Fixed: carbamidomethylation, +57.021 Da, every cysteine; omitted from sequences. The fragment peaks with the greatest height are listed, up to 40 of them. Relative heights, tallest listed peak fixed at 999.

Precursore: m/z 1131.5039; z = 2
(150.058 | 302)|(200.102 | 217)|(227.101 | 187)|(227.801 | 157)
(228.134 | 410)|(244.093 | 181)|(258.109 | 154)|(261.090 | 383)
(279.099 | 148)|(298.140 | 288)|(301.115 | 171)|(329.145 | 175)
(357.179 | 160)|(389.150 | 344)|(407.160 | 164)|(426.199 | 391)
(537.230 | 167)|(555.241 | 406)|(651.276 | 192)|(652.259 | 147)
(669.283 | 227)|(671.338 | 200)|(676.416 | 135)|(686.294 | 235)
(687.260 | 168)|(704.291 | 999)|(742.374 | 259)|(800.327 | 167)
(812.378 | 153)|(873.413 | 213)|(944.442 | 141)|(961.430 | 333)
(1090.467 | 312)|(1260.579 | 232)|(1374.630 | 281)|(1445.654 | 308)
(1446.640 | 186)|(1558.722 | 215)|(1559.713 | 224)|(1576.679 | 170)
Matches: {"LNEGNSAMANGIEKEPEAQEM": "99%"}
Mods: none; Precursor error: -0.3 ppm; Matched intensity: 78%; Backbone bonds with an ion: 12 of 20; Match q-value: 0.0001; Protein match: Septin-9 (Septin9, Q80UG5); Protein positions: 563-583; Taxon: Mus musculus; Neutral mass: 2260.993 Da; Order not fixed by the main ion series: L1-N2, G4-A7, G11-I12, K14-E15, P16-A18
Explained peaks:
y1: 150.058
internal AQ: 200.102
internal EP: 227.101
b2: 228.134
internal NE: 244.093
internal QE: 258.109
y2-H2O: 261.090
y2: 279.099
internal PEA: 298.140
internal NEG: 301.115
internal EAQ: 329.145
b3: 357.179
y3-H2O: 389.150
y3: 407.160
internal PEAQ: 426.199
internal PEAQE: 555.241
b7-NH3: 669.283
y6-NH3: 687.260
y6: 704.291
b8-NH3: 800.327
y8: 961.430
y9: 1090.467
y11: 1260.579
y12: 1374.630
y13: 1445.654
b15: 1558.722
b15 iso1: 1559.713
y14: 1576.679

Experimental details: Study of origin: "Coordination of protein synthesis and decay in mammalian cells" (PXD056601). The sample under study is from Mus musculus. The digest was prepared with trypsin. Mass spectrometer: Orbitrap Exploris 480. Fragmentation method: HCD.